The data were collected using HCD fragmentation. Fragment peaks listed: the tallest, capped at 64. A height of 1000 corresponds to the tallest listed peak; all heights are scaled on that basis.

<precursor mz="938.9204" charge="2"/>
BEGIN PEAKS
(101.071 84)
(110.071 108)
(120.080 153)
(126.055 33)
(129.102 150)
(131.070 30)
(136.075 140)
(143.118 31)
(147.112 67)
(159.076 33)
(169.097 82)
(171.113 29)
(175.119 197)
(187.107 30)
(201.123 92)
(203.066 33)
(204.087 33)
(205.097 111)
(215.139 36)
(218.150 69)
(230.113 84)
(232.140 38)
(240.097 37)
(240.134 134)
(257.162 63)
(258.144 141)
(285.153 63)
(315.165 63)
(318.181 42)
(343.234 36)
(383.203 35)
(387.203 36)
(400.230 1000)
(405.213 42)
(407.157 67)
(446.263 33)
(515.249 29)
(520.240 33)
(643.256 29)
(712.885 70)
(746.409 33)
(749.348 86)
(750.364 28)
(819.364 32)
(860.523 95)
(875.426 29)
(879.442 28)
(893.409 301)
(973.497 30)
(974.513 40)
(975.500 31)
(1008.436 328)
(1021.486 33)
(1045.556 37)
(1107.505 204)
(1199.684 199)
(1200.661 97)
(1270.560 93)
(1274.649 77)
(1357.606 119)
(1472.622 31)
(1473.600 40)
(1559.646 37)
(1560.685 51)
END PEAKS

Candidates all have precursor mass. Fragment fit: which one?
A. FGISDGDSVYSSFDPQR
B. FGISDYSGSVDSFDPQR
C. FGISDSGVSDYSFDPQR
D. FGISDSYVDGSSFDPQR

FGISDSYVDGSSFDPQR, choice D.

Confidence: secure
Marked peaks: imm. Q (101.071); imm. F (120.080); imm. Y (136.075); internal GI-CO (143.118); internal GI (171.113); y1 (175.119); internal IS (201.123); internal SD (203.066); b2 (205.097); internal GIS-H2O (240.134); internal GIS (258.144); b3 (318.181); y3-NH3 (383.203); b4-H2O (387.203); y3 (400.230); b4 (405.213); y4 (515.249); b5 (520.240); y6 (749.348); y7-NH3 (819.364); y8 (893.409); y9 (1008.436); y10 (1107.505); y11 (1270.560); y12 (1357.606); y13 (1472.622); y14 (1559.646)